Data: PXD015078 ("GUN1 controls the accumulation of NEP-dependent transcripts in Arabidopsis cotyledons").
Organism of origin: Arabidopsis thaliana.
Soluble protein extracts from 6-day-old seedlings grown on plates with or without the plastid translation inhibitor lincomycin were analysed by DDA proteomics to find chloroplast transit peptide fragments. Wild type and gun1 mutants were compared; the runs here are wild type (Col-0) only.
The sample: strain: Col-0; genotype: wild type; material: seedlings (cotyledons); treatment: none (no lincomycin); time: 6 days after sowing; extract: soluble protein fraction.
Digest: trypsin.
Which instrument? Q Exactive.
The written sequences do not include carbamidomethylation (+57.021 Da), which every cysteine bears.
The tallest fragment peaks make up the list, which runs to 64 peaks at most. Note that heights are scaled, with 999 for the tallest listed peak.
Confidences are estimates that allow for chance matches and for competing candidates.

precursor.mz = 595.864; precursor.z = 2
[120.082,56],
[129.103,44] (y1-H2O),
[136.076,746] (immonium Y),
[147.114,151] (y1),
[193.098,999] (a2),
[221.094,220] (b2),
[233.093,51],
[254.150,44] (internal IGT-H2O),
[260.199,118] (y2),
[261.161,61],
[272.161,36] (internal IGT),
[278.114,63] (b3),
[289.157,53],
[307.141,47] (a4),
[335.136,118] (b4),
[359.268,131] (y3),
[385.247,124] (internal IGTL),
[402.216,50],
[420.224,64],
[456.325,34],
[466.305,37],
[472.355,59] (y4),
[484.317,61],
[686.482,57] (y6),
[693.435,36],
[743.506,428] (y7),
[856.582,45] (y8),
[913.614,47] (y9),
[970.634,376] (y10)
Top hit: GYGGIGTLLVIK (0.99)
PTMs: none; Formula: C56H95N13O15; Monoisotopic mass: 1189.7071 Da; Matched intensity: 88%; Cleavages seen: 9 of 11; Precursor neutral mass: 1189.713 Da